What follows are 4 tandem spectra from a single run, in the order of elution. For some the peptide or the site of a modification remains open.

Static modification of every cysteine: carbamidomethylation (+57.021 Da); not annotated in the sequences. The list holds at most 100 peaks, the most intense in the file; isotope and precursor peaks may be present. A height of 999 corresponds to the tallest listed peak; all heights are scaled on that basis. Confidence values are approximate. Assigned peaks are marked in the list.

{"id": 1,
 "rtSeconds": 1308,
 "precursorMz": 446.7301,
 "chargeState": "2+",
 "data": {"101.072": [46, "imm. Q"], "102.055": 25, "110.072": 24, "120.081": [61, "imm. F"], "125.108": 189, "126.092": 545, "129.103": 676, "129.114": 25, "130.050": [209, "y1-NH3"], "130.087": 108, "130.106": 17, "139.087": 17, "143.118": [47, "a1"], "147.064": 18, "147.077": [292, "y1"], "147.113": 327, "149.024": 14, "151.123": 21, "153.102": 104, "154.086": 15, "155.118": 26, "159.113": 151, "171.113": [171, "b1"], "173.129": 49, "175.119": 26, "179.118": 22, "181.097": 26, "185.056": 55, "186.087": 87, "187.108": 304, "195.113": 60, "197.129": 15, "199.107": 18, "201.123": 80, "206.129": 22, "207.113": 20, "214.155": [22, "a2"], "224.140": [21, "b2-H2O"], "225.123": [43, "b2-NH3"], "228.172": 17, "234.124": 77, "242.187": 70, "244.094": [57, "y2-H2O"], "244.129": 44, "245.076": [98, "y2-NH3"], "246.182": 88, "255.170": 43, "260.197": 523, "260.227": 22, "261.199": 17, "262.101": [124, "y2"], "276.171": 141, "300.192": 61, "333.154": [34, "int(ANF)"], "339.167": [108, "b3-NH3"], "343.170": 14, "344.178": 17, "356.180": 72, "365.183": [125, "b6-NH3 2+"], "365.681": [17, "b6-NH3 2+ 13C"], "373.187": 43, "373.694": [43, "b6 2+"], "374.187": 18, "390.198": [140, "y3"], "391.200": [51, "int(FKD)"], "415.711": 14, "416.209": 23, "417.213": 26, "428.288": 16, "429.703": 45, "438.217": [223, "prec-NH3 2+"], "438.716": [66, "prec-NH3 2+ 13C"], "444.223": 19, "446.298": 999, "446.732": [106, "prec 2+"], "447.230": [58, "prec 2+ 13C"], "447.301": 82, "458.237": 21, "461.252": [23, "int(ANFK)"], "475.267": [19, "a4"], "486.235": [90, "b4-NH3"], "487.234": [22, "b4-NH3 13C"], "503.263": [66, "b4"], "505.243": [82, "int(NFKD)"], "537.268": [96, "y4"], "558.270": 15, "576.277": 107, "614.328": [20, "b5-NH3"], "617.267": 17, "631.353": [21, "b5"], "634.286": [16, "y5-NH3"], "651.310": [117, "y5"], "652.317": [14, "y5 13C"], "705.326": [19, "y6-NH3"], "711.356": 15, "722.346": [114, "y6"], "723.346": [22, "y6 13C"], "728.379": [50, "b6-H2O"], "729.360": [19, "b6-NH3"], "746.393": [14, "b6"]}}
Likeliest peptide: [Acetyl]-KANFKDQ, 90%
Modified residues: acetylation on the N-terminus; Monoisotopic mass: 891.4450 Da; From protein: Enoyl-CoA hydratase, mitochondrial (ECHS1, P30084)

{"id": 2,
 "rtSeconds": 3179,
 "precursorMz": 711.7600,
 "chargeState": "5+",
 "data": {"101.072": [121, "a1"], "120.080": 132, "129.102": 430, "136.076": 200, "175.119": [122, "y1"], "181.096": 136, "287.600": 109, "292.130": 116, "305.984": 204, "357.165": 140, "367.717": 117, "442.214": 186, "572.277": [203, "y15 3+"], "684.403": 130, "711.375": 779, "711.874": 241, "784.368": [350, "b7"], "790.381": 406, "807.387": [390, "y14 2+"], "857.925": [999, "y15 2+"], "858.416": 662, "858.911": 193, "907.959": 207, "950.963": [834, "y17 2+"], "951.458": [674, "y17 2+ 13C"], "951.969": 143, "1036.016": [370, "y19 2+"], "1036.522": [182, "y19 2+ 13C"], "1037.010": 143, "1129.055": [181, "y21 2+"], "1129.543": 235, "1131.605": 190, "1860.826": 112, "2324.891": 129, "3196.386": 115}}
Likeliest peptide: QQNVDQAVATLQGEGLSVTGTVCHVGKAEDRER at M+2, 55%

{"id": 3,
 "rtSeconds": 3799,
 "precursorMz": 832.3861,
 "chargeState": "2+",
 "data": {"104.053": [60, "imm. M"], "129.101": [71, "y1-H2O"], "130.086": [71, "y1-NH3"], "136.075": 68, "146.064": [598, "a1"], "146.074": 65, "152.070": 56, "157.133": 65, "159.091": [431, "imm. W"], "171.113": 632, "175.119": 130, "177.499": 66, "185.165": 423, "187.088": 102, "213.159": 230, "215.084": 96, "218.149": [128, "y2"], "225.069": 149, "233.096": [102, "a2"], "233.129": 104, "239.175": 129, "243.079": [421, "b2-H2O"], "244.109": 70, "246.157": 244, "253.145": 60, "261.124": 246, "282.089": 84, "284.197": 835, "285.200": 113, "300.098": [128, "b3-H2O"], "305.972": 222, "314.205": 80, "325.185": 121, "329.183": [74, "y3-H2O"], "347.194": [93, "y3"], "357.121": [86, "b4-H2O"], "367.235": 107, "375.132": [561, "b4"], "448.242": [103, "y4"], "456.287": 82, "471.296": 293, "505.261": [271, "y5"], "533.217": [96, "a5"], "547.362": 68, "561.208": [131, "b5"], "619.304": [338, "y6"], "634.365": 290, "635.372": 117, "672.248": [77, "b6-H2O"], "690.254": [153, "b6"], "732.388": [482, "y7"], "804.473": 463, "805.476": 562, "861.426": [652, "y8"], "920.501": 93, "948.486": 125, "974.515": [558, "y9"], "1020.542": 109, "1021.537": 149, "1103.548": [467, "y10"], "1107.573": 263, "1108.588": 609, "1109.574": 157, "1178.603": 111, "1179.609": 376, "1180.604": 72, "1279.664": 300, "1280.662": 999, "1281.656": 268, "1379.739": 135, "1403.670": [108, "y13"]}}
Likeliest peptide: [Acetyl]-MSGGWELELNGTEAK, 85%
Modified residues: acetylation on the N-terminus; Monoisotopic mass: 1662.7559 Da; From protein: Complement component 1 Q subcomponent-binding protein, mitochondrial (C1QBP, Q07021)

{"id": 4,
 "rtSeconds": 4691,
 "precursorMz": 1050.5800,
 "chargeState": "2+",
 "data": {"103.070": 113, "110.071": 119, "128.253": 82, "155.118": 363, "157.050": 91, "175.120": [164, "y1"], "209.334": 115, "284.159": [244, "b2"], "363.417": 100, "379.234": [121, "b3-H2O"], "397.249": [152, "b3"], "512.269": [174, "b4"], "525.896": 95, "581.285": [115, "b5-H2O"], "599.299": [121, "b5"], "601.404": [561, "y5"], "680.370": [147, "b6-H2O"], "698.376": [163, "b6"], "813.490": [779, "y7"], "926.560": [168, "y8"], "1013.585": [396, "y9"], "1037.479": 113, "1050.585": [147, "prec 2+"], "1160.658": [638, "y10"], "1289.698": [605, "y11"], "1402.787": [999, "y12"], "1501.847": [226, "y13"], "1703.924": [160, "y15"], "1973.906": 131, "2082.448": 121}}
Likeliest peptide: [Delta:H(2)C(2)]-EKLDSVIEFSIPDSLLIR, 75%

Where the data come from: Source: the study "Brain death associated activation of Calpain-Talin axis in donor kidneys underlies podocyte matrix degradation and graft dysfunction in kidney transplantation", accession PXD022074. This sample is of Homo sapiens origin. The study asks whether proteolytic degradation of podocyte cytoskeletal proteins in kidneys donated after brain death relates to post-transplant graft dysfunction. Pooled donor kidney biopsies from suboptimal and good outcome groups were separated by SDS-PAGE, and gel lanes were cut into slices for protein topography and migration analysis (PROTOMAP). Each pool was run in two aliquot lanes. Peptides were generated by digestion with trypsin. Tandem mass spectra were obtained on Q Exactive HF.